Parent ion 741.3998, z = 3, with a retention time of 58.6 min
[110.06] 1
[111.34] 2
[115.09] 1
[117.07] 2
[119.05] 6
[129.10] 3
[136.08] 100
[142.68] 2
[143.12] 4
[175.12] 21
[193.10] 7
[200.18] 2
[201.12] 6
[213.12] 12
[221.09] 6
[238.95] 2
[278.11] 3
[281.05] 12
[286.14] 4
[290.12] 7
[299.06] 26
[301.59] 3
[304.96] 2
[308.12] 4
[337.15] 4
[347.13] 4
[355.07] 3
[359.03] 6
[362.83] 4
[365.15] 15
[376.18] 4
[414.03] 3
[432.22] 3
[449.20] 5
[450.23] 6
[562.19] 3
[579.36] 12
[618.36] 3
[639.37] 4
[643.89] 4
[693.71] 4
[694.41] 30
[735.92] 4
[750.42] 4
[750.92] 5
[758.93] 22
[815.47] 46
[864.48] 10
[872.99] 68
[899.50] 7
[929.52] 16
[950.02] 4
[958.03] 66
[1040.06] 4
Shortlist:
1) SGYGLDLETELKMLRVIER - secure
PTMs: none | Theoretical neutral mass: 2221.1777 Da | Error: -0.0 ppm | Share of listed intensity explained: 77% | Protein: Probable imidazolonepropionase (AMDHD1, Q96NU7) | Position in protein: 157-175 | Organism: Homo sapiens | Measured neutral mass: 2221.178 Da | Residues the ladder does not order: S1-Y3, L11-E18
Assigned peaks:
ion	m/z
y1	175.12
y9 2+	579.36
y10 2+	643.89
y11 2+	694.41
y12 2+	758.93
y13 2+	815.47
y14 2+	872.99
y15 2+	929.52
y16 2+	958.03
b3	308.12
b4	365.15
y7-NH3	899.50
y12-NH3 2+	750.42
y14-NH3 2+	864.48
b3-H2O	290.12
b4-H2O	347.13
a2	117.07
a4	337.15
internal GY-CO	193.10
internal GY	221.09
internal GYG	278.11
internal GLD	286.14
internal YGLD	449.20
immonium Y	136.08
y12-NH3 2+ iso1	750.92

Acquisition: Material from Homo sapiens was analysed. Digestion was done with trypsin. Fragmentation mode: HCD.